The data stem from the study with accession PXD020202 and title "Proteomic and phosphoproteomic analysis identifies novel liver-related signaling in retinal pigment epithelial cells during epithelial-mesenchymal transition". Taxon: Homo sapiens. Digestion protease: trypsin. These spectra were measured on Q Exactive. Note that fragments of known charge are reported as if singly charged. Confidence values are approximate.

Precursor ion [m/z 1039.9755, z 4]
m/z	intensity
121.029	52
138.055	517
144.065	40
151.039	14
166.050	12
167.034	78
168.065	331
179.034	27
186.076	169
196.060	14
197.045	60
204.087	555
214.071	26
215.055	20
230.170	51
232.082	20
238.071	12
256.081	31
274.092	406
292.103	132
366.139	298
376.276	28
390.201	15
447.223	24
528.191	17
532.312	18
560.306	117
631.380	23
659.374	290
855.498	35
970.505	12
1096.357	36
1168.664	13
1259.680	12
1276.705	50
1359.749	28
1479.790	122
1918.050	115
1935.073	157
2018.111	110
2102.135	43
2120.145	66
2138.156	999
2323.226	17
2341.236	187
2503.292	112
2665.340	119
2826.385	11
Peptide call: [TMT6plex]-C[Carbamidomethyl]GLVPVLAENYNK[TMT6plex] plus an N-glycan near 2222 Da; its composition is open
Probability correct: 0.90
Measured neutral mass: 4155.873 Da
Marked peaks: 138.055 HexNAc fragment oxonium | 144.065 HexNAc fragment oxonium | 168.065 HexNAc-2H2O oxonium | 186.076 HexNAc-H2O oxonium | 204.087 HexNAc oxonium | 230.170 cleaved tag | 274.092 NeuAc-H2O oxonium | 292.103 NeuAc oxonium | 366.139 HexHexNAc oxonium | 376.276 y1 | 390.201 b1 | 447.223 b2 | 528.191 Hex2HexNAc oxonium | 532.312 a3 | 560.306 b3 | 631.380 a4 | 659.374 b4 | 855.498 b6 | 1168.664 b9 | 1259.680 y9-17 | 1276.705 y9 | 1935.073 Y0 | 2138.156 Y1 | 2341.236 Y2 | 2503.292 Y3 | 2665.340 Y4